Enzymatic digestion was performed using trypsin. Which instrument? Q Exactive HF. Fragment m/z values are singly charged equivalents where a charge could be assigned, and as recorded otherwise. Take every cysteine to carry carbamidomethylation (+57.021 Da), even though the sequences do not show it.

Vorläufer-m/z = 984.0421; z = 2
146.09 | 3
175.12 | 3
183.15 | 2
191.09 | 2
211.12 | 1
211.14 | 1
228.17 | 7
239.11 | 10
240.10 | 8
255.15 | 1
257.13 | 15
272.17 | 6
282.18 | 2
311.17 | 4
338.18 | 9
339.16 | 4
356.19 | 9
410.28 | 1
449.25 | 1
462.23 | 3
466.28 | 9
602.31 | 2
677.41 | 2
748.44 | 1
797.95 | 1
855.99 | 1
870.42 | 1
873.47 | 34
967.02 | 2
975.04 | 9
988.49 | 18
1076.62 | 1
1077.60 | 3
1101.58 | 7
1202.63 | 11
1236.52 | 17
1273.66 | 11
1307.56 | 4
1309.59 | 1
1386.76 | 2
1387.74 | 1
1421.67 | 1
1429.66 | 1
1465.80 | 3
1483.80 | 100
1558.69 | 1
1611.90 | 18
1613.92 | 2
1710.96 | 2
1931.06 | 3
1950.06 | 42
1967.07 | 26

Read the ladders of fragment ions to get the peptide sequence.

The 2+ precursor ion, m/z 984.0421, has neutral mass 1966.070 Da.

y ions in order from the C-terminus, measured from water plus a proton (19.018):
y1 175.12: +156.10 = R
y2 272.17: +97.05 = P
y? 602.31: +330.14 = a stretch that the mass alone does not identify
y? 873.47: +271.16 = a stretch that the mass alone does not identify
y? 988.49: +115.02 = possibly D
y? 1101.58: +113.09 = L/I
y? 1202.63: +101.05 = T
y? 1273.66: +71.03 = A
y? 1386.76: +113.10 = L/I
y? 1483.80: +97.04 = P
y? 1611.90: +128.10 = K
y? 1710.96: +99.06 = V
The gap from the last y ion to the whole peptide (MH+) is 256.12, which corresponds to possibly Q + Q

b series (read from the N-terminus; start 1.007, a proton):
b2 257.13: +256.12 = possibly Q + Q
b3 356.19: +99.06 = V

Reading, N- to C-terminus: (256.12 Da)VKPLATL(115.02 Da)(271.16 Da)(330.14 Da)PR (unresolved stretches are given as masses). Mass does not tell L from I, so L stands for either.

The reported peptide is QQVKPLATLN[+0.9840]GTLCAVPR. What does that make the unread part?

The gap of 256.12 is QQ, calculated 256.117.
The gap of 115.02 is N[+0.9840], calculated 115.027.
The gap of 271.16 is GTL, calculated 271.153.
The gap of 330.14 is C[+57.0215]AV, calculated 330.136.
Peptide mass: 1966.067 Da (calculated).

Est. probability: 0.99
Annotation: 175.12 -> y(1), 272.17 -> y(2), 602.31 -> y(5), 873.47 -> y(8), 988.49 -> y(9), 1101.58 -> y(10), 1202.63 -> y(11), 1273.66 -> y(12), 1386.76 -> y(13), 1483.80 -> y(14), 1611.90 -> y(15), 1710.96 -> y(16), 855.99 -> y(16)++, 257.13 -> b(2), 356.19 -> b(3), 255.15 -> y(2)-NH3, 1465.80 -> y(14)-H2O, 239.11 -> b(2)-H2O, 240.10 -> b(2)-NH3, 338.18 -> b(3)-H2O, 339.16 -> b(3)-NH3, 466.28 -> b(4)-H2O, 677.41 -> b(6)-NH3, 748.44 -> b(7)-NH3, 1076.62 -> b(10)-H2O, 1077.60 -> b(10)-NH3, 975.04 -> prec-H2O++, 1967.07 -> prec, 183.15 -> int(PL-CO), 211.14 -> int(PL), 228.17 -> int(VK), 282.18 -> int(PLA), 410.28 -> int(KPLA)